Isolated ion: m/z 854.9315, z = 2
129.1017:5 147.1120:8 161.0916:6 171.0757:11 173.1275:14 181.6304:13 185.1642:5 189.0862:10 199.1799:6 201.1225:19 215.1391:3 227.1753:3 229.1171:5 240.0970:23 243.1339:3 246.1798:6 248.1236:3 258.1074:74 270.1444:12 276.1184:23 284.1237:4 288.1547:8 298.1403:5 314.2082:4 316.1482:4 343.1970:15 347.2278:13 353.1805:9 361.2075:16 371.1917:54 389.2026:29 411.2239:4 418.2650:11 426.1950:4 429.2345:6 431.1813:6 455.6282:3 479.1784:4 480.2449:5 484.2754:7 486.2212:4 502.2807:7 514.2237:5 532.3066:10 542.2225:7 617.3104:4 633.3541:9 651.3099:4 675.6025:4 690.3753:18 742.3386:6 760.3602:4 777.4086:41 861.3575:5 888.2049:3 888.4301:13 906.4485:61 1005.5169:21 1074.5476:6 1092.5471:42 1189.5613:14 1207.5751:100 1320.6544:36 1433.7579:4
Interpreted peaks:
* 147.11 = y1
* 246.18 = y2
* 347.23 = y3
* 418.27 = y4
* 532.31 = y5
* 633.35 = y6
* 690.38 = y7
* 777.41 = y8
* 906.45 = y9
* 1005.52 = y10
* 1092.55 = y11
* 1207.58 = y12
* 1320.65 = y13
* 189.09 = b2
* 276.12 = b3
* 389.20 = b4
* 502.28 = b5
* 617.31 = b6
* 129.10 = y1-H2O
* 888.43 = y9-H2O
* 1074.55 = y11-H2O
* 1189.56 = y12-H2O
* 171.08 = b2-H2O
* 258.11 = b3-H2O
* 371.19 = b4-H2O
* 484.28 = b5-H2O
* 161.09 = a2
* 248.12 = a3
* 361.21 = a4
* 173.13 = int(SL-CO)
* 199.18 = int(LI-CO)
* 201.12 = int(SL)
* 227.18 = int(LI)
* 229.12 = int(ID)
* 270.14 = int(SSL-H2O)
* 288.15 = int(SSL)
* 298.14 = int(IDS-H2O)
* 314.21 = int(SLI)
* 316.15 = int(IDS)
* 429.23 = int(SLID)
Candidate: TSSLIDSVESGTNATVK
Certainty: 99%
PTMs: none
Molecular formula: C70H121N19O30
Intensity explained: 84%
Bonds covered: 15 of 16

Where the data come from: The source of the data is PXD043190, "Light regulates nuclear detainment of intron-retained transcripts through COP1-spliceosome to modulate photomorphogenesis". Species of origin: Arabidopsis thaliana. The study asks how light and the E3 ligase COP1 control intron retention and nuclear detainment of intron-retained transcripts through the spliceosome during Arabidopsis seedling photomorphogenesis. For this proteomics part, tagged dominant cop1-6 suppressor proteins (DCS1–DCS6) were immunoprecipitated from overexpression lines, and co-purified proteins were identified to define the DCS interactomes and their links to the spliceosome. The sample: genotype: DCS2 overexpression (YFP tag); treatment: immunoprecipitation bait DCS2 (YFP tag). Proteins were subjected to digestion with trypsin. The fragmentation method was HCD, and the measurements were made on Orbitrap Fusion.